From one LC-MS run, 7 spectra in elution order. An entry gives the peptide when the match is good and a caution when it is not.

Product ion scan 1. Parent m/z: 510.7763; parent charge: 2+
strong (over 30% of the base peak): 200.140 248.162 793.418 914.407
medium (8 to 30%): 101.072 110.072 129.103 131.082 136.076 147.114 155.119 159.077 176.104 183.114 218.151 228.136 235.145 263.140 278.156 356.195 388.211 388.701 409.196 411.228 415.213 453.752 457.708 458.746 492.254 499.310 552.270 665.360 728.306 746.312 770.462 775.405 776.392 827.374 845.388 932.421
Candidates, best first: no confident match

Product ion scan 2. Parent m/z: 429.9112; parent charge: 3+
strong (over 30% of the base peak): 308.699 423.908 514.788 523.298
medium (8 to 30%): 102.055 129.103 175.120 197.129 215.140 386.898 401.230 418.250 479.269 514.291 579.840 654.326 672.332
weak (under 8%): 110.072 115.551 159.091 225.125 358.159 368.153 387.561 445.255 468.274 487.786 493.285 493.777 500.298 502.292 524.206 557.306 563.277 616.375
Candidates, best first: {"ELASRDVVSRR": "98%"}
Molecular formula: C52H94N20O18
Matched intensity: 80%
Explained peaks: 102.06 is a1, 175.12 is y1, 215.14 is a2, 225.13 is b2-H2O, 308.70 is y5++, 386.90 is y10+++, 401.23 is y3-NH3, 418.25 is y3, 423.91 is parent-H2O+++, 479.27 is y8-NH3++, 500.30 is y4-NH3, 514.29 is y9-H2O++, 514.79 is y9-NH3++, 523.30 is y9++, 557.31 is b5, 579.84 is y10++, 654.33 is b6-H2O, 672.33 is b6

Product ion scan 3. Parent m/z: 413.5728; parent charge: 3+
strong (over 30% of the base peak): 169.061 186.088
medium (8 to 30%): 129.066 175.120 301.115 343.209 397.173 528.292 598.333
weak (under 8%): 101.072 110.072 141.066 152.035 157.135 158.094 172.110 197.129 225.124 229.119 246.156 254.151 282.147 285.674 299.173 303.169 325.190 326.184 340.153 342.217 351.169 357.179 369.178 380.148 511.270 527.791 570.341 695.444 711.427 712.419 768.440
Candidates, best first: {"LQQDALNLPAR": "50%", "something unlisted": "50%"}
Explained peaks: 101.07 is immonium Q, 158.09 is y1-NH3, 172.11 is y3++, 175.12 is y1, 225.12 is b2-NH3, 246.16 is y2, 285.67 is y5++, 326.18 is y3-NH3, 342.22 is y6++, 343.21 is y3, 570.34 is y5

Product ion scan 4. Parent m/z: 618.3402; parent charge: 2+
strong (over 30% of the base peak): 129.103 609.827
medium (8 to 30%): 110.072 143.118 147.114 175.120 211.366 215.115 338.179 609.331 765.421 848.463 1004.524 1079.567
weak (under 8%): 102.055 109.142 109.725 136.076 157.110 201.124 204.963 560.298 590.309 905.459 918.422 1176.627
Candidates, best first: unassigned

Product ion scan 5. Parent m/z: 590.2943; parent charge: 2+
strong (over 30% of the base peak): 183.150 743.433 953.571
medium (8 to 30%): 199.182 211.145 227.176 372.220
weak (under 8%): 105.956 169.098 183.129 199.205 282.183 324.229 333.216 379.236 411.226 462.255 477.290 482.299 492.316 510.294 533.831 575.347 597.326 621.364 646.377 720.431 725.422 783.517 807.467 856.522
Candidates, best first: {"RERM(ox)EEVSK": "40%", "something unlisted": "60%"}
Explained peaks: 333.22 is y3, 462.26 is y4

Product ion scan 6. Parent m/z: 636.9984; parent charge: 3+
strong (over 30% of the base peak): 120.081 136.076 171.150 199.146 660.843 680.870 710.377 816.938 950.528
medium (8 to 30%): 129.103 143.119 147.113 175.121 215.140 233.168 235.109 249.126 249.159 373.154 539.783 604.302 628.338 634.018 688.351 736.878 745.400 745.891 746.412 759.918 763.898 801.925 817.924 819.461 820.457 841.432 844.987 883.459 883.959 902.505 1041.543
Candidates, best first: {"EFNVVIESFRPGVMER": "99%"}
Molecular formula: C85H133N23O25S
Matched intensity: 39%
Explained peaks: 120.08 is immonium F, 175.12 is y1, 249.13 is a2, 373.15 is b3-H2O, 539.78 is y9++, 604.30 is y10++, 660.84 is y11++, 688.35 is y6, 710.38 is y12++, 759.92 is y13++, 816.94 is y14++

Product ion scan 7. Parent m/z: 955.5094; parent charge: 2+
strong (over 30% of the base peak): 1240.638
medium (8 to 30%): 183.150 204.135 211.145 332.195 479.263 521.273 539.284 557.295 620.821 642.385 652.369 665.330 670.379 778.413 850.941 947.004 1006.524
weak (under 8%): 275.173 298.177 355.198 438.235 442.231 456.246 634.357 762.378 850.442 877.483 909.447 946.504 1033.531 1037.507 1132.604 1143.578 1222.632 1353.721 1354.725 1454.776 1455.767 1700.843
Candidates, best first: no reliable match

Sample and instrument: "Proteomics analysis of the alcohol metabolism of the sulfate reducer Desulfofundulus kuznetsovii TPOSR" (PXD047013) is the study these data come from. Sample source (organism): Desulfofundulus sp. TPOSR. Conditions of this sample: strain: TPOSR (DSM 110707); genome: GCF_011393055.1; material: cells; treatment: lactate (20 mM) as electron donor; time: mid-exponential phase. Cleavage enzyme: trypsin. Mass spectrometer: Orbitrap Exploris 480. Fragmentation method: HCD.